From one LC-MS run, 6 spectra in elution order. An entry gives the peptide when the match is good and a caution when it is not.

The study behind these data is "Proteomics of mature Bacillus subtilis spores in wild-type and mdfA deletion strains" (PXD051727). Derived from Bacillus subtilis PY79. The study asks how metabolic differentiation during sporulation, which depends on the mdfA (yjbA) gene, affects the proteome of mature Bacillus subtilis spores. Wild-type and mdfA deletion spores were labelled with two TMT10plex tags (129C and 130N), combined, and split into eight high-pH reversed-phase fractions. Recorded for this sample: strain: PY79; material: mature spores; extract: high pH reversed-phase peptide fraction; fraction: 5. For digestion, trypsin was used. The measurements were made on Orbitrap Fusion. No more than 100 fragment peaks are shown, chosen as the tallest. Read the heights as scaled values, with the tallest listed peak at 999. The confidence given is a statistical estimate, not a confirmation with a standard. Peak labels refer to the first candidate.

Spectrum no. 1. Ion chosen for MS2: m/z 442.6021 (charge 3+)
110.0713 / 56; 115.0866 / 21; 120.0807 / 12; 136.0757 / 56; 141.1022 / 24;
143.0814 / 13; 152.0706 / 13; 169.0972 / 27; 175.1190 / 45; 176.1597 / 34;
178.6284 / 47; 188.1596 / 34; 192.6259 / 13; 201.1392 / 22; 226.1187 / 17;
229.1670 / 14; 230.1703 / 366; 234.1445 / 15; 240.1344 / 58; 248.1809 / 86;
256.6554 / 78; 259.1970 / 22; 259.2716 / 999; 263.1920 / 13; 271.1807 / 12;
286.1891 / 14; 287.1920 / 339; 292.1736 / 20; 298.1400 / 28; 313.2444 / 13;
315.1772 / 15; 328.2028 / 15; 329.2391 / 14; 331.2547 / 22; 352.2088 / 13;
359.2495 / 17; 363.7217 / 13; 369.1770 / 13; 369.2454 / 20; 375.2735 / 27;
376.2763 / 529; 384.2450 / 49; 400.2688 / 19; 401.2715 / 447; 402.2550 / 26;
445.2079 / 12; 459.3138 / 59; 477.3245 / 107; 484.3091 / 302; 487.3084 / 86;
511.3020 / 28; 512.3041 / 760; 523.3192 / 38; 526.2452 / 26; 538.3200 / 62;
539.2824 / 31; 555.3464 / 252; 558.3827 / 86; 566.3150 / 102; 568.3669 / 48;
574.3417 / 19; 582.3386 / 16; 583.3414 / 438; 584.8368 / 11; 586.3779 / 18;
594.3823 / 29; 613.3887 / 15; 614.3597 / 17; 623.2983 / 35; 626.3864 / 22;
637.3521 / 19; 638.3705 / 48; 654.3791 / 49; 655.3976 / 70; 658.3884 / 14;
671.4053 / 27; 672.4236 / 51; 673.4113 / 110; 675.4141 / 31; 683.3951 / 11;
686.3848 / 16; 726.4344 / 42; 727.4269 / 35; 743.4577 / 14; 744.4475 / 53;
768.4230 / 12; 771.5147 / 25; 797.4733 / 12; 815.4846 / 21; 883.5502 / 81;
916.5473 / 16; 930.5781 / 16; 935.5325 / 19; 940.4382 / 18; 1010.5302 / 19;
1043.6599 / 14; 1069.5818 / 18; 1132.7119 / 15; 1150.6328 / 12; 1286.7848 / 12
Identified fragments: 376.2763 (y1 +K[+229.1629]); 459.3138 (y2 +T[-18.0106]); 558.3827 (y3 +V); 672.4236 (y4 +N); 743.4577 (y5 +A); 287.1920 (b1 +[+229.1629]-G); 384.2450 (b2 +P); 512.3041 (b3 +Q); 583.3414 (b4 +A); 654.3791 (b5 +A); 768.4230 (b6 +N); 359.2495 (y1-NH3); 271.1807 (y3-NH3^2+); 655.3976 (y4-NH3); 328.2028 (y4-NH3^2+); 726.4344 (y5-NH3); 363.7217 (y5-NH3^2+); 797.4733 (y6-NH3); 511.3020 (y8-H2O^2+); 566.3150 (b4-NH3); 637.3521 (b5-NH3); 259.1970 (a1); 484.3091 (a3); 555.3464 (a4); 626.3864 (a5); 115.0866 (internal AA-CO); 143.0814 (internal AA); 226.1187 (internal PQ); 230.1703 (whole tag)
Candidate sequences:
1. [+229.1629]-GPQAANVT[-18.0106]K[+229.1629], 0.70
2. something else, 0.30
Measured neutral mass: 1324.784 Da

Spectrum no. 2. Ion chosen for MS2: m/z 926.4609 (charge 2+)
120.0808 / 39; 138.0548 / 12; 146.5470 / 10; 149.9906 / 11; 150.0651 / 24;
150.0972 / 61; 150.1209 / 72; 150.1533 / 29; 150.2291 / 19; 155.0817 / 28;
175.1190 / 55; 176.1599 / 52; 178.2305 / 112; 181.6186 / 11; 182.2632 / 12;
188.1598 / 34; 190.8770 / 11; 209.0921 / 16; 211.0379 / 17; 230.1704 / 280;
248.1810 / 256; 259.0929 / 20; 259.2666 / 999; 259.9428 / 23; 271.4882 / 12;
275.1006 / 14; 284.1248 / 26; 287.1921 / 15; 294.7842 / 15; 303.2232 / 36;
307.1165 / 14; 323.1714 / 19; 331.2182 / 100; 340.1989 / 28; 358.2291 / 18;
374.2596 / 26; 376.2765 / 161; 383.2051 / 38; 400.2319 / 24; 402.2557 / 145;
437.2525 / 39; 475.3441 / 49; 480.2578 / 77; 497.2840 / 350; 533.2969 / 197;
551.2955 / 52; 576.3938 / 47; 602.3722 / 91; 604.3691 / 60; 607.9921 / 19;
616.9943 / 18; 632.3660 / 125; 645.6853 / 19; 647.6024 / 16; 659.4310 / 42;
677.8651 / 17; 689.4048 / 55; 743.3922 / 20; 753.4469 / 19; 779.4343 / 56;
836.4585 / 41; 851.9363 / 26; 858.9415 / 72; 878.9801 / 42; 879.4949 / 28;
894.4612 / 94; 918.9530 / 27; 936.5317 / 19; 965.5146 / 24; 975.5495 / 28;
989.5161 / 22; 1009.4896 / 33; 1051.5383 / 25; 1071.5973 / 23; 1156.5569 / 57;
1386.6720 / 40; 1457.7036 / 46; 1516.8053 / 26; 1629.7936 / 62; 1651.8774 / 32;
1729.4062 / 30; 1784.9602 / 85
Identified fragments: 175.1190 (y1 +R); 400.2319 (y4 +PGA); 497.2840 (y5 +P); 331.2182 (b1 +[+229.1629]-T); 402.2557 (b2 +A); 533.2969 (b3 +M); 632.3660 (b4 +V); 779.4343 (b5 +F); 836.4585 (b6 +G); 383.2051 (y4-NH3); 480.2578 (y5-NH3); 303.2232 (a1); 374.2596 (a2); 604.3691 (a4); 323.1714 (internal PPGA); 120.0808 (imm. F); 230.1704 (whole tag)
Candidate sequences:
1. [+229.1629]-TAMVFGQM[+15.9949]NEPPGAR with an M+1 precursor, 0.98
Measured neutral mass: 1850.907 Da (M+1 peak)

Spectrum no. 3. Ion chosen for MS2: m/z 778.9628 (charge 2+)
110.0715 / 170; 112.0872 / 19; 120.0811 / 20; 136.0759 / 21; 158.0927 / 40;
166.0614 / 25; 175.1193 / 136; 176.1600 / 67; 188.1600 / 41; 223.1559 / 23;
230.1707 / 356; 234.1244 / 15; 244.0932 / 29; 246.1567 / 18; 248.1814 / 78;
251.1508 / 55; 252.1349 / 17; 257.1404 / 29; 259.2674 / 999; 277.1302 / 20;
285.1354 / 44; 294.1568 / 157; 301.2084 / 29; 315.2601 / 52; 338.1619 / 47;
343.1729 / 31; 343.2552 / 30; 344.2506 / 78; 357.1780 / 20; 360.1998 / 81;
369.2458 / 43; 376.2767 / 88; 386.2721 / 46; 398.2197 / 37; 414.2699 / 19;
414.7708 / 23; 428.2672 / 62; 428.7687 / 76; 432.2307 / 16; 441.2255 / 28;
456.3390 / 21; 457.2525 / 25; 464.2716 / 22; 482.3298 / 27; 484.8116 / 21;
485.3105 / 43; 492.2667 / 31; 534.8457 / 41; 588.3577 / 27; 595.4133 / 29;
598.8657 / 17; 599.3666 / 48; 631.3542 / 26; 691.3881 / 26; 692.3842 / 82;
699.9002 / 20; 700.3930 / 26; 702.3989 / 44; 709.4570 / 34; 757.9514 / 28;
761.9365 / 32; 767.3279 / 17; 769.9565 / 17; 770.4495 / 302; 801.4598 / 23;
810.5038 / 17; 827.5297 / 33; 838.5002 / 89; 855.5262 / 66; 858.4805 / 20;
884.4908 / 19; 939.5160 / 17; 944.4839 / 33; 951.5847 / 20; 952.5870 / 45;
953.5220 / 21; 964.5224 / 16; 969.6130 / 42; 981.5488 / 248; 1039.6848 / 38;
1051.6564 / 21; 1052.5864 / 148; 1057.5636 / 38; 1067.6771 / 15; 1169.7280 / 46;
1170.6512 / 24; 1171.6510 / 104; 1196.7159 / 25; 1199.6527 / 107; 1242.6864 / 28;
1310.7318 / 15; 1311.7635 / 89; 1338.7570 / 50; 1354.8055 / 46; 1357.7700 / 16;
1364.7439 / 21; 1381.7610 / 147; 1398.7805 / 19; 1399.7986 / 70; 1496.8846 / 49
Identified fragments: 175.1193 (y1 +R); 246.1567 (y2 +A); 360.1998 (y3 +N); 944.4839 (y8); 1057.5636 (y9 +L); 1170.6512 (y10 +L); 386.2721 (b1 +[+229.1629]-R); 855.5262 (b5); 428.2672 (b5^2+); 484.8116 (b6^2+ +I); 1067.6771 (b7 +V); 1196.7159 (b8 +E); 598.8657 (b8^2+); 158.0927 (y1-NH3); 343.1729 (y3-NH3); 482.3298 (b2-NH3); 595.4133 (b3-NH3); 709.4570 (b4-NH3); 838.5002 (b5-NH3); 951.5847 (b6-NH3); 827.5297 (a5); 1039.6848 (a7); 112.0872 (imm. R-NH3); 230.1707 (whole tag); 428.7687 (b5^2+ isotope); 485.3105 (b6^2+ isotope); 599.3666 (b8^2+ isotope); 952.5870 (b6-NH3 isotope); 1171.6510 (y10 isotope)
Candidate sequences:
1. [+229.1629]-RLLNEIVENAR with an M+1 precursor, 0.90
Measured neutral mass: 1555.911 Da (M+1 peak)

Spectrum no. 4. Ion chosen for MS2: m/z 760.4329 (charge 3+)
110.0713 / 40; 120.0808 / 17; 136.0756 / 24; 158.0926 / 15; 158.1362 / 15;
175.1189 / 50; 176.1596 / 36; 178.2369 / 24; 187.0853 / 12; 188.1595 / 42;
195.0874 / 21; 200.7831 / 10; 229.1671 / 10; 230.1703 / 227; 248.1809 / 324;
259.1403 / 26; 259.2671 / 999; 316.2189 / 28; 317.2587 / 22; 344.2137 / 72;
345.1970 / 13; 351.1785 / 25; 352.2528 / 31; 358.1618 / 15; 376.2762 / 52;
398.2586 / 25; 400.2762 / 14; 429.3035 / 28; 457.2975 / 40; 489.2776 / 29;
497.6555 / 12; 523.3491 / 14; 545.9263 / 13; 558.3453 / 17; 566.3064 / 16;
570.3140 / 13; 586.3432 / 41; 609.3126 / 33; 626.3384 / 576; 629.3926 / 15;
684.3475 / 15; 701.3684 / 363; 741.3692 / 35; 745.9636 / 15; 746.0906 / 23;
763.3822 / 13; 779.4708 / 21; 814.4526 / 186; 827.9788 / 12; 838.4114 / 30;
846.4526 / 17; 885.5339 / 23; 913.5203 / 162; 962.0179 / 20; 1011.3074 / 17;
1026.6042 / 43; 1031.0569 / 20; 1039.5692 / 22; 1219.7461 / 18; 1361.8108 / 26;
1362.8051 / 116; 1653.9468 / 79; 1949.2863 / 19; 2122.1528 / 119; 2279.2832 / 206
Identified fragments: 175.1189 (y1 +R); 626.3384 (y12^2+); 344.2137 (b1 +[+229.1629]-N); 457.2975 (b2 +L); 586.3432 (b3 +E); 701.3684 (b4 +D); 814.4526 (b5 +I); 913.5203 (b6 +V); 1026.6042 (b7 +I); 158.0926 (y1-NH3); 684.3475 (b4-NH3); 316.2189 (a1); 429.3035 (a2); 558.3453 (a3); 351.1785 (internal HGGV); 358.1618 (internal LED); 110.0713 (imm. H); 230.1703 (whole tag)
Candidate sequences:
1. [+229.1629]-NLEDIVIVSPDHGGVTRAR with an M+2 precursor, 0.85
2. something else, 0.15
Measured neutral mass: 2278.277 Da (M+2 peak)

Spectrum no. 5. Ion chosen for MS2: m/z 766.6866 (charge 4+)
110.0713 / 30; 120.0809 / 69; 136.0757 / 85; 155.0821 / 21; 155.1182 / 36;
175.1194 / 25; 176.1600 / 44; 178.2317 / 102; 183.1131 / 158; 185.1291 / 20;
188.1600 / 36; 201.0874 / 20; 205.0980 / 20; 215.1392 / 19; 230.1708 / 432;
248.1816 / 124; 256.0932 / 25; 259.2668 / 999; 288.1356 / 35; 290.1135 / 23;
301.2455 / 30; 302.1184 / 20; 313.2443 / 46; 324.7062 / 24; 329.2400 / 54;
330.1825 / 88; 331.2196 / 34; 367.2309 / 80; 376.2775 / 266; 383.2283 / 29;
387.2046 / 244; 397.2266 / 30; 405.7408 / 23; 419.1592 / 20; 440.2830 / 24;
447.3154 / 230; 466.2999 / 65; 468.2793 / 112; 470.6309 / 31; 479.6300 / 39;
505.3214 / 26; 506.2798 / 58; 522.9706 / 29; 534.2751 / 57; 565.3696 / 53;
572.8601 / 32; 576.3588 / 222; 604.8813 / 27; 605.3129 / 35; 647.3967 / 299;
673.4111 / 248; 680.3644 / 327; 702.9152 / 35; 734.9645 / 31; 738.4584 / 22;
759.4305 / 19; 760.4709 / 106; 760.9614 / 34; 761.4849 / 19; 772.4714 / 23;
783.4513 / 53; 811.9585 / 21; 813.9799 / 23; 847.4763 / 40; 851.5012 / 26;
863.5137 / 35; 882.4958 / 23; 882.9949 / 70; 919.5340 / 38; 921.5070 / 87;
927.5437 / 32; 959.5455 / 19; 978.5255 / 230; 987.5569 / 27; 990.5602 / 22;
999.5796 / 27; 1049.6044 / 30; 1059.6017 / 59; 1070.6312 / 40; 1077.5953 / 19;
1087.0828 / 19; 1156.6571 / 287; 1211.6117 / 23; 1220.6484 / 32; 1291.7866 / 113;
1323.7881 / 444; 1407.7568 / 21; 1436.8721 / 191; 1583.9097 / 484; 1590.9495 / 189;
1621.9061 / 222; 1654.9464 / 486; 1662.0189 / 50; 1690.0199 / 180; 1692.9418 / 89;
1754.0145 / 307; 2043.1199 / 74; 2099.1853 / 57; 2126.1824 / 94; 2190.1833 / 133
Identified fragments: 376.2775 (y1 +K[+229.1629]); 447.3154 (y2 +A); 576.3588 (y3 +E); 647.3967 (y4 +A); 367.2309 (b1 +[+229.1629]-H); 466.2999 (b2 +V); 565.3696 (b3 +V); 851.5012 (b6 +TAN); 604.8813 (b7^2+ +K[+229.1629]); 1323.7881 (b8 +D); 1436.8721 (b9 +L); 479.6300 (b9^3+); 1583.9097 (b10 +M[+15.9949]); 1654.9464 (b11 +A); 1754.0145 (b12 +V); 987.5569 (b14^2+ +YG); 2190.1833 (b16 +SE); 324.7062 (b4-H2O^2+); 783.4513 (b10-H2O^2+); 1590.9495 (b11-CH4SO); 1690.0199 (b12-CH4SO); 2043.1199 (b15-H2O); 2126.1824 (b16-CH4SO); 1087.0828 (b16-NH3^2+); 185.1291 (internal LA); 201.0874 (internal AE); 110.0713 (imm. H); 136.0757 (imm. Y); 230.1708 (whole tag)
Candidate sequences:
1. [+229.1629]-HVVTANK[+229.1629]DLM[+15.9949]AVYGSELLAEAK[+229.1629] with an M+1 precursor, 0.99
Measured neutral mass: 3062.717 Da (M+1 peak)

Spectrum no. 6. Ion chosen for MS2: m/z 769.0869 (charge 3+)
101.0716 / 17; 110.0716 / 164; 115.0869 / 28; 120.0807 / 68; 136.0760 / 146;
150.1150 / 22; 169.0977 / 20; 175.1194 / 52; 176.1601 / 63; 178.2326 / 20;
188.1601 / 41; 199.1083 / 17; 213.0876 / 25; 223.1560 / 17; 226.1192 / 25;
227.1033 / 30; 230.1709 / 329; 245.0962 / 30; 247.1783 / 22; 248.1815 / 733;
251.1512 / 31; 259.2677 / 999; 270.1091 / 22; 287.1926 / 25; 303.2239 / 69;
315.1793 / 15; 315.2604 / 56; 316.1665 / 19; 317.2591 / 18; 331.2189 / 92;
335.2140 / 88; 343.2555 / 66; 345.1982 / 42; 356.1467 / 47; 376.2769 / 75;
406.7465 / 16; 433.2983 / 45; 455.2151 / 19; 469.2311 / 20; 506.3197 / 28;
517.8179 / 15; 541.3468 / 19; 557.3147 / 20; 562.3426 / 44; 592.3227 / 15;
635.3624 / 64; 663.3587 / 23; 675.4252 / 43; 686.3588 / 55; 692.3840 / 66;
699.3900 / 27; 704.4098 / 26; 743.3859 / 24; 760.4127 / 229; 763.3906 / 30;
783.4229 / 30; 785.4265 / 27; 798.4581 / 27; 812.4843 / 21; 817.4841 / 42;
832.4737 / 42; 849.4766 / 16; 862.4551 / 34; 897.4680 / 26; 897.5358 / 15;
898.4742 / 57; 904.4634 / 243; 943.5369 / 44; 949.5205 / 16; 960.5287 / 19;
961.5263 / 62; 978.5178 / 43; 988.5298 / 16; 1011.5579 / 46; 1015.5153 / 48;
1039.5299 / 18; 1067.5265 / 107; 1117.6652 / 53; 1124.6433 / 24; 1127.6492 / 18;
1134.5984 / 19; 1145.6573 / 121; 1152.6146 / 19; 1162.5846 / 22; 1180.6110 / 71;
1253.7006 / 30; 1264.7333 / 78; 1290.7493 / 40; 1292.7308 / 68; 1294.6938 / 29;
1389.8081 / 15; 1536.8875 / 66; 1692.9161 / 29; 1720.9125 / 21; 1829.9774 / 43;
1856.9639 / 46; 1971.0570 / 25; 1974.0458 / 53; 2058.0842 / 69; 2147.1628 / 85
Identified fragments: 175.1194 (y1 +R); 592.3227 (y5); 663.3587 (y6 +A); 760.4127 (y7 +P); 897.4680 (y8 +H); 343.2555 (b1 +[+229.1629]-I); 506.3197 (b2 +Y); 635.3624 (b3 +E); 692.3840 (b4 +G); 904.4634 (b6 +PD); 1067.5265 (b7 +Y); 1180.6110 (b8 +L); 2058.0842 (b16); 743.3859 (y7-NH3); 315.2604 (a1); 1039.5299 (a7); 1152.6146 (a8); 270.1091 (internal GPD); 316.1665 (internal PAF); 101.0716 (imm. Q); 110.0716 (imm. H); 120.0807 (imm. F); 136.0760 (imm. Y); 230.1709 (whole tag); 898.4742 (y8 isotope)
Candidate sequences:
1. [+229.1629]-IYEGPDYLILHPAFQAAR with an M+2 precursor, 0.99
Measured neutral mass: 2304.239 Da (M+2 peak)